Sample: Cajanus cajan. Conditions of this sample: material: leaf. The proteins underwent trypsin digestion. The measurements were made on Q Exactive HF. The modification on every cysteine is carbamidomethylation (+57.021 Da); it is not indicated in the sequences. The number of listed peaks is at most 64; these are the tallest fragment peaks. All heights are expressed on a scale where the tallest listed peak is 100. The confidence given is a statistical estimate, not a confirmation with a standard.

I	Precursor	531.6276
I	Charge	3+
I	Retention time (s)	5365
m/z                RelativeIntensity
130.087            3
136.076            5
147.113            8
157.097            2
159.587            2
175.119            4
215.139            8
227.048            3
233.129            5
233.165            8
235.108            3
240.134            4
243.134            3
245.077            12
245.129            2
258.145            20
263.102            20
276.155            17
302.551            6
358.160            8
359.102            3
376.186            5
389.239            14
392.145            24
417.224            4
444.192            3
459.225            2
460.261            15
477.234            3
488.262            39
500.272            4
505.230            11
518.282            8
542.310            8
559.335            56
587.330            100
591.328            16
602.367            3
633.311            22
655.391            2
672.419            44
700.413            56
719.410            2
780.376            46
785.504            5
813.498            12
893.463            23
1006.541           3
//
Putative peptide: RPYAVILFDEIEK
How sure: 0.99
Chemical formula: C75H117N17O21
Precursor error: -0.0 ppm
Share of listed intensity explained: 86%
Bond coverage: 10 of 12
Order not shown by the fragments: R1-Y3
Peak identities:
- 147.113: y1
- 276.155: y2
- 389.239: y3
- 518.282: y4
- 633.311: y5
- 780.376: y6
- 893.463: y7
- 1006.541: y8
- 417.224: b3
- 488.262: b4
- 587.330: b5
- 700.413: b6
- 813.498: b7
- 130.087: y1-NH3
- 258.145: y2-H2O
- 500.272: y4-H2O
- 559.335: a5
- 672.419: a6
- 785.504: a7
- 215.139: int(EI-CO)
- 235.108: int(YA)
- 243.134: int(EI)
- 245.077: int(DE)
- 263.102: int(FD)
- 358.160: int(DEI)
- 376.186: int(LFD)
- 392.145: int(FDE)
- 505.230: int(LFDE)
- 136.076: immonium Y